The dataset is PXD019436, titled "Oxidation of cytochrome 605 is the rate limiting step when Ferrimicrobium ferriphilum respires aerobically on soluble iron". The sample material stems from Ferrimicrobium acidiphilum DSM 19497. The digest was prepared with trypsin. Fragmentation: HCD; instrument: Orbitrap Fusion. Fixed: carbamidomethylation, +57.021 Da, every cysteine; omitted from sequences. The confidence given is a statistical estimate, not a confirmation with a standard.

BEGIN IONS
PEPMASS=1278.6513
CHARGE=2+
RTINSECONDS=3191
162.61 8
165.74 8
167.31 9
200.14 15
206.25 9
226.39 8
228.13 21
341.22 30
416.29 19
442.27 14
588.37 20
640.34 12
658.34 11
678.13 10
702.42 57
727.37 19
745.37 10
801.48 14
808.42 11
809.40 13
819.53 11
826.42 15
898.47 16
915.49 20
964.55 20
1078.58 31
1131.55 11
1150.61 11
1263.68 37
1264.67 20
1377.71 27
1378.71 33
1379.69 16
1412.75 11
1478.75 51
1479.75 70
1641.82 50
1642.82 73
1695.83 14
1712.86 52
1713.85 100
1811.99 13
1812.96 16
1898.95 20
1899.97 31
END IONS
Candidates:
1. NLLTSESVAYTNGQNYVNATGLVK, probability 0.99
PTMs: none
Molecular formula: C111H178N30O39
Bonds covered: 16 of 23
Protein match: Type II secretion system protein G (epsG, A0A0D8FU61)
Species: Ferrimicrobium acidiphilum
Residues the ladder does not order: N1-L2, S5-E6, G13-Q14, A19-T20, G21-K24
Fragment ions:
- y(4), 416.29
- y(6), 588.37
- y(7), 702.42
- y(8), 801.48
- y(9), 964.55
- y(10), 1078.58
- y(12), 1263.68
- y(13), 1377.71
- y(14), 1478.75
- y(15), 1641.82
- y(16), 1712.86
- y(18), 1898.95
- b(2), 228.13
- b(3), 341.22
- b(4), 442.27
- b(6), 658.34
- b(7), 745.37
- b(9), 915.49
- y(16)-NH3, 1695.83
- b(6)-H2O, 640.34
- b(7)-H2O, 727.37
- b(8)-H2O, 826.42
- b(9)-NH3, 898.47
- a(2), 200.14
- y(13) isotope, 1378.71
- y(14) isotope, 1479.75
- y(15) isotope, 1642.82
- y(16) isotope, 1713.85